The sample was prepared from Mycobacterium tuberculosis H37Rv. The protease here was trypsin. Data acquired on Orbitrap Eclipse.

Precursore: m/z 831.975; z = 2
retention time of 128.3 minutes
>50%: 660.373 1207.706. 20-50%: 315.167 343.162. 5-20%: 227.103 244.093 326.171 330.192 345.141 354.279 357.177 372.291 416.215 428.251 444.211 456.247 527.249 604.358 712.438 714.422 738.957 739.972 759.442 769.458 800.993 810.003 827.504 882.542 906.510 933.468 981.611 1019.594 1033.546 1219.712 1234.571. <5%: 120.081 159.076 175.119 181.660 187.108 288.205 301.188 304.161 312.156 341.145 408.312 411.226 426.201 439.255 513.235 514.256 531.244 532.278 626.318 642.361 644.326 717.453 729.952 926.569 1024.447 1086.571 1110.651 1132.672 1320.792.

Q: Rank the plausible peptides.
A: AGDVIPEVLGPVVELR, very high, 99%

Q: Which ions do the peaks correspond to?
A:
y1 175.12
b3 244.09
y2 288.21
a4 315.17
internal-PEV 326.17
b4 343.16
a5 428.25
internal-VIPE 439.26
b5 456.25
y11^2 604.36
y6 712.44
y7 769.46
y8 882.54
y9 981.61
y10 1110.65
y11 1207.71
y12 1320.79